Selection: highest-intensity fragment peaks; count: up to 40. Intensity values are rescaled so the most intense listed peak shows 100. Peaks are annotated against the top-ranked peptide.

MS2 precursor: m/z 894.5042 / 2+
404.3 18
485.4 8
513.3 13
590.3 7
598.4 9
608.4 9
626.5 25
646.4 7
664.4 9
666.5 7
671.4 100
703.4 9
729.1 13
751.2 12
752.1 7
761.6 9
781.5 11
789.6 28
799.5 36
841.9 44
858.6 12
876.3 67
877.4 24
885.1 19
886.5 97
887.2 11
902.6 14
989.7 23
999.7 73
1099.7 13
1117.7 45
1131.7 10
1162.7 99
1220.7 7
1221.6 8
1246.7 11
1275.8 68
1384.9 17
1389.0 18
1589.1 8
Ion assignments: 671.4 = y6; 1162.7 = y10; 886.5 = y8; 999.7 = y9; 1275.8 = y11; 1117.7 = b10; 799.5 = y7; 789.6 = b7; 626.5 = b6; 989.7 = b9; 404.3 = y3; 1389.0 = y12; 1384.9 = b13; 902.6 = b8; 513.3 = b5; 1099.7 = b10-H2O; 781.5 = y7-H2O; 598.4 = a6; 761.6 = a7; 608.4 = b6-H2O; 1589.1 = y14
Putative peptide: KAAEILYISQPAVTQR, probability 0.99
Modified residues: none
Formula: C80H134N22O24
Calculated monoisotopic mass: 1786.9941 Da
Precursor error: -0.2 ppm
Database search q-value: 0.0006
From protein: Uncharacterized protein (NWMN_0641, A0A0H3KEX5)
Protein positions: 20-35
Measured neutral mass: 1786.994 Da

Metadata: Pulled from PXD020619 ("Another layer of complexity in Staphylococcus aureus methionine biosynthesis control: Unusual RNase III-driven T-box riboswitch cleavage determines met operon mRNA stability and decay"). organism=Staphylococcus aureus subsp. aureus str. Newman. The study examines how a T-box riboswitch and RNase III/RNase J-mediated RNA decay control the methionine biosynthesis operon metICFE-mdh in Staphylococcus aureus. For proteomics, bacteria grown in chemically defined medium without methionine were given methionine and sampled over time, both for label-free protein quantification and for protein half-life determination by a SILAC-style heavy/light arginine and lysine medium switch. Sample details: strain: Newman; material: cells; medium: chemically defined medium without methionine; treatment: methionine addition after methionine deprivation; dose: 10 mM methionine. For digestion, trypsin was used. Expect fragment mass errors of up to 0.5 m/z.